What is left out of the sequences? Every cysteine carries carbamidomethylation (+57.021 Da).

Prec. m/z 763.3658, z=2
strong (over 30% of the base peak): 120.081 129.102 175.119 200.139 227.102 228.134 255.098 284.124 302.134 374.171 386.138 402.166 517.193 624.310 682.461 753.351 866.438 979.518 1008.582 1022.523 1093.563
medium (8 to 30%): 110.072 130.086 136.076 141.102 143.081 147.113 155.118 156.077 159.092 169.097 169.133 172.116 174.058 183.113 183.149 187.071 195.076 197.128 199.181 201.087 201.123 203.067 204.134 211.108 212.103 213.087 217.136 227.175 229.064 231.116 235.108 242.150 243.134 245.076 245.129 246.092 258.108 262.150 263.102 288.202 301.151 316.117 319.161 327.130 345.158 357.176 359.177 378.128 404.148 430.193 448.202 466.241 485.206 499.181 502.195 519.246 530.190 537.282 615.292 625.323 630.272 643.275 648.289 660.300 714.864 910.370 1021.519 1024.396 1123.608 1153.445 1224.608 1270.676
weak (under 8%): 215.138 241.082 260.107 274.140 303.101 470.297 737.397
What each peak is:
m/z 175.119: y1
m/z 262.150: y2
m/z 466.241: y4
m/z 537.282: y5
m/z 624.310: y6
m/z 753.351: y7
m/z 866.438: y8
m/z 979.518: y9
m/z 1093.563: y10
m/z 1224.608: y11
m/z 203.067: b2
m/z 302.134: b3
m/z 660.300: b6
m/z 284.124: b3-H2O
m/z 530.190: b5-NH3
m/z 643.275: b6-NH3
m/z 274.140: a3
m/z 345.158: int VMN
m/z 359.177: int MNL
m/z 120.081: immonium F
Candidate sequences:
  SDVMNLLESAGFSR: strong
Mods: none
Explained intensity: 27%
Bond coverage: 11 of 13
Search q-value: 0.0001
From protein: Structural maintenance of chromosomes protein 3 (NEMVEDRAFT_v1g50013, A7SQ80)

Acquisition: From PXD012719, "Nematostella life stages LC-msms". Sample: Nematostella vectensis. Peptides were produced with trypsin as the protease. Setup: Q Exactive, HCD.